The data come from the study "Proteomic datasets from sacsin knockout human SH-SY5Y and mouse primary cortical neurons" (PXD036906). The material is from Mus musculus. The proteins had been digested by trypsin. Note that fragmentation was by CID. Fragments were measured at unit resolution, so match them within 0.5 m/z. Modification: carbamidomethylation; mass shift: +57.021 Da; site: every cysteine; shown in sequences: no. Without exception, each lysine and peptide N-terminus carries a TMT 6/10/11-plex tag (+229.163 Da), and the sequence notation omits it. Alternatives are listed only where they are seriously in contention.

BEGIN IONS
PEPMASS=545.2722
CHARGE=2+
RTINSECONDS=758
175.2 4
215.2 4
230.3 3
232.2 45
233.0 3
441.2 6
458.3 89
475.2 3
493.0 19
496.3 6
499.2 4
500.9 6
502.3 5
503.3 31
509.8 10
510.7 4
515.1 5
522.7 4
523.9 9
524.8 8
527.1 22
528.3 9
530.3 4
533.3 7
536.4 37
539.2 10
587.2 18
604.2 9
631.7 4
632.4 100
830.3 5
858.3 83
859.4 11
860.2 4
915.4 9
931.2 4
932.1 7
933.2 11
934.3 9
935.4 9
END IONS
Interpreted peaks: 175.2 (y1) | 232.2 (y2) | 458.3 (y4) | 587.2 (y5) | 503.3 (b3) | 632.4 (b4) | 858.3 (b6) | 915.4 (b7) | 215.2 (y2-NH3) | 441.2 (y4-NH3) | 475.2 (a3) | 830.3 (a6) | 536.4 (prec-H2O++) | 859.4 (b6 M+1)
Peptide call: GSEEPEGR
Certainty: very strong, 98%
Monoisotopic mass: 1088.5301 Da; Error: -0.2 ppm; Matched intensity: 69%; Cleavages seen: 4 of 7; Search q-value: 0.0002